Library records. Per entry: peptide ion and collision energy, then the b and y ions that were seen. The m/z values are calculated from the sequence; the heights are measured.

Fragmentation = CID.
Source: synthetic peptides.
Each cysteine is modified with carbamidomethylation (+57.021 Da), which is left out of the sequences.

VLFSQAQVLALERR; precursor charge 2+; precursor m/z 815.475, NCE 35
331.220	92% = y2
360.228	12% = b3
447.260	9% = b4
460.263	10% = y3
492.801	8% = y8^2
528.320	29% = y9^2
573.347	17% = y4
575.319	22% = b5
592.349	24% = y10^2
635.865	58% = y11^2
644.384	33% = y5
646.356	23% = b6
709.399	100% = y12^2
728.420	6% = b13^2
757.468	57% = y6
765.941	47% = y13^2
774.414	34% = b7
856.536	35% = y7
873.483	37% = b8
984.595	23% = y8
986.567	22% = b9
1055.632	23% = y9
1057.604	27% = b10
1170.688	15% = b11
1183.691	9% = y10
1270.723	14% = y11
1299.731	20% = b12
1417.791	6% = y12
1455.832	89% = b13
1530.875	1% = y13

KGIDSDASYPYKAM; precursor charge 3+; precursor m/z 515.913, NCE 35
150.058	1% = y1
150.108	1% = b3^2
175.099	1% = y3^2
186.124	1% = b2
221.095	1% = y2
251.137	1% = b5^2
299.208	1% = b3
305.157	61% = y5^2
308.650	1% = b6^2
344.169	1% = b7^2
349.190	1% = y3
386.689	19% = y6^2
387.685	5% = b8^2
414.235	1% = b4
430.205	2% = y7^2
465.723	1% = y8^2
469.217	12% = b9^2
501.267	1% = b5
523.237	1% = y9^2
599.275	1% = b11^2
609.307	100% = y5
616.294	1% = b6
624.266	1% = y11^2
663.322	4% = b12^2
680.808	1% = y12^2
687.331	4% = b7
698.841	10% = b13^2
709.319	1% = y13^2
772.370	4% = y6
774.363	24% = b8
859.402	1% = y7
930.439	1% = y8
937.426	25% = b9
1197.542	1% = b11

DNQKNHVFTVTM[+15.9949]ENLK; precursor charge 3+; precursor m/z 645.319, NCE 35
230.077	7% = b2
252.145	2% = y4^2
260.197	4% = y2
358.136	6% = b3
369.170	47% = b6^2
374.240	6% = y3
376.186	5% = y6^2
418.704	89% = b7^2
425.721	2% = y7^2
476.244	6% = y8^2
486.231	5% = b4
492.238	40% = b8^2
503.282	13% = y4
542.762	20% = b9^2
549.779	17% = y9^2
592.296	81% = b10^2
599.313	28% = y10^2
600.274	24% = b5
642.820	1% = b11^2
650.318	10% = y5
667.842	8% = y11^2
716.338	14% = b12^2
724.864	10% = y12^2
737.333	55% = b6
751.365	95% = y6
788.911	24% = y13^2
836.401	23% = b7
837.881	23% = b14^2
850.434	42% = y7
852.941	15% = y14^2
894.423	19% = b15^2
909.962	3% = y15^2
951.482	63% = y8
983.469	2% = b8
1084.517	1% = b9
1098.550	100% = y9
1183.585	2% = b10
1197.618	3% = y10
1284.633	1% = b11

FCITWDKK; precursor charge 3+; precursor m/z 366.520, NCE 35
138.108	11% = y2^2
147.113	7% = y1
195.621	1% = y3^2
275.208	18% = y2
288.661	7% = y4^2
308.106	29% = b2
339.184	15% = y5^2
390.235	16% = y3
395.727	59% = y6^2
421.190	8% = b3
475.742	100% = y7^2
476.223	100% = b7^2
522.238	9% = b4
576.314	17% = y4
677.362	13% = y5
708.317	1% = b5
790.446	1% = y6
823.344	5% = b6
951.439	1% = b7

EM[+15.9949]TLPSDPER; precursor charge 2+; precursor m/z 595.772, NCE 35
175.119	1% = y1
277.085	2% = b2
302.140	1% = y5^2
304.162	1% = y2
350.667	2% = y6^2
378.133	2% = b3
401.214	18% = y3
407.209	1% = y7^2
457.733	1% = y8^2
491.217	13% = b4
516.241	3% = y4
531.250	1% = y9^2
588.270	1% = b5
603.273	2% = y5
675.302	1% = b6
700.326	100% = y6
790.329	4% = b7
813.410	4% = y7
887.382	1% = b8
914.458	7% = y8
1016.424	1% = b9
1061.493	1% = y9

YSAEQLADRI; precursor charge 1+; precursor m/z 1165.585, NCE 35
403.230	3% = y3
451.182	3% = b4
474.267	7% = y4
579.241	4% = b5
587.351	7% = y5
692.325	5% = b6
715.410	95% = y6
763.362	8% = b7
844.452	10% = y7
878.389	9% = b8
915.489	14% = y8
1002.521	10% = y9
1034.490	100% = b9